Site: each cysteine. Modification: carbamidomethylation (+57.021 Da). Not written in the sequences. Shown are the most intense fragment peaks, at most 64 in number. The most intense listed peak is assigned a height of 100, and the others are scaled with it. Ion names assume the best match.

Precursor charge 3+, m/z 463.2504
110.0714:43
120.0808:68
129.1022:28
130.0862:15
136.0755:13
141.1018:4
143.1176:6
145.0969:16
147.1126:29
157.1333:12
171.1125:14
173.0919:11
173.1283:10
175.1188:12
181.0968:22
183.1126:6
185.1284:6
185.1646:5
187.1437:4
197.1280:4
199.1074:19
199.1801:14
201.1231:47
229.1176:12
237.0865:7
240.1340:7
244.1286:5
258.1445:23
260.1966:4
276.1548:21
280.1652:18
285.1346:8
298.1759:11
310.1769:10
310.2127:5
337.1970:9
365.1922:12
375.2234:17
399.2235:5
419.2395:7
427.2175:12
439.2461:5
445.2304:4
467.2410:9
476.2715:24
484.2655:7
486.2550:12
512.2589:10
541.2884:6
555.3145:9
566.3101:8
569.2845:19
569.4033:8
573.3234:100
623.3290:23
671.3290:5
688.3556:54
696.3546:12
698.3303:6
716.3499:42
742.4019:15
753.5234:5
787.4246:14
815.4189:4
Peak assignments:
y1 +K: 147.1126
y2 +E: 276.1548
y3 +V: 375.2234
y4 +T: 476.2715
y5 +P: 573.3234
b4: 365.1922
b5 +F: 512.2589
b6 +G: 569.2845
b7 +F: 716.3499
b8 +V: 815.4189
y1-H2O: 129.1022
y1-NH3: 130.0862
y2-H2O: 258.1445
y5-H2O: 555.3145
a4: 337.1970
a5: 484.2655
a6: 541.2884
a7: 688.3556
a8: 787.4246
GL-CO internal: 143.1176
GL internal: 171.1125
TV-CO internal: 173.1283
PT-H2O internal: 181.0968
TV-H2O internal: 183.1126
VP internal: 197.1280
PT internal: 199.1074
TV internal: 201.1231
VE internal: 229.1176
VPT-H2O internal: 280.1652
HF internal: 285.1346
VPT internal: 298.1759
PTVE internal: 427.2175
immonium H: 110.0714
immonium F: 120.0808
Shortlist: {"GGLHFGFVPTVEK": "possible, 50%", "GGIHFGFVPTVEK": "possible, 50%"}
Precursor neutral mass: 1386.729 Da

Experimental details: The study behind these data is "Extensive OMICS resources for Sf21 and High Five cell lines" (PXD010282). The study covers Spodoptera frugiperda and Trichoplusia ni. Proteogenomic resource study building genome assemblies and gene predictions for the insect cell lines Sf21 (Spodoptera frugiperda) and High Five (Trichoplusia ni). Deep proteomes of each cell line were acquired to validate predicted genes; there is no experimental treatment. Digestion enzyme: trypsin. Charge deconvolution was applied to those fragments whose charge was readable.